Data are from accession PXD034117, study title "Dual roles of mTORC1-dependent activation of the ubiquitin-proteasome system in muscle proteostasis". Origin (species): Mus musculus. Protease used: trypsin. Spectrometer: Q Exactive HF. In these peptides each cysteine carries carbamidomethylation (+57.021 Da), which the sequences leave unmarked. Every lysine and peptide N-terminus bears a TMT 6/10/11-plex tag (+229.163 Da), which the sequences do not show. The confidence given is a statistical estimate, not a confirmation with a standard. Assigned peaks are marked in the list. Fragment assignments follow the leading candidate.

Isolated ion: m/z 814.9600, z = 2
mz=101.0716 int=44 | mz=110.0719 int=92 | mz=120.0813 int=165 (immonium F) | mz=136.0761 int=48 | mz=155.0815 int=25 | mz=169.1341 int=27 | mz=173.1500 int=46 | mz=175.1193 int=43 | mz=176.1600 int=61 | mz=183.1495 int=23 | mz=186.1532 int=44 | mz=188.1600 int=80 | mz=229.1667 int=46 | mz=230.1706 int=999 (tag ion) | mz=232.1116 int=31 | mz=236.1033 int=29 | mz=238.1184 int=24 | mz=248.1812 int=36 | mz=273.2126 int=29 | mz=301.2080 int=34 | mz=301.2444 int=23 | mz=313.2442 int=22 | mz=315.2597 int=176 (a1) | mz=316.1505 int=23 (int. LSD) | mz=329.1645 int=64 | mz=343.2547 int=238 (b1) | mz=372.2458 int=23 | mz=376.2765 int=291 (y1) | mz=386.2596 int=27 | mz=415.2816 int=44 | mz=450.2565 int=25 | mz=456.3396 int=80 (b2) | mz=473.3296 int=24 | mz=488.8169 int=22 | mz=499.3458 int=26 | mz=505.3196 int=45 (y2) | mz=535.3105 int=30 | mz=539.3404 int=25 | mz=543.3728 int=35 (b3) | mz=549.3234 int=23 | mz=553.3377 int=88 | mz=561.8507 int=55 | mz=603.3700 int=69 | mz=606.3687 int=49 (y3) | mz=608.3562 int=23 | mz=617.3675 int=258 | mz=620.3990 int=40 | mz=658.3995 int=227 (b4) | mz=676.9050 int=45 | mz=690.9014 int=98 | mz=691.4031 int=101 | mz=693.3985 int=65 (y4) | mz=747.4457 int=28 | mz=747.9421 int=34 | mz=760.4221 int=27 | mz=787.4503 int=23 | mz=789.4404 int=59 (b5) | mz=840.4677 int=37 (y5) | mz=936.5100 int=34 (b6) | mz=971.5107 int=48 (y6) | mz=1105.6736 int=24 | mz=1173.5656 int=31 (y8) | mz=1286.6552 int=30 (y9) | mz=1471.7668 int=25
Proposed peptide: ILSDMFSTEK
Posterior probability: 90%
Calculated monoisotopic mass: 1627.8897 Da; Precursor error: +9.7 ppm; Matched intensity: 56%; Backbone bonds with an ion: 9 of 9; Protein match: Carboxylesterase 1C (Ces1c, P23953); Position in protein: 96-105; Species: Mus musculus; Stretches of unproven order: none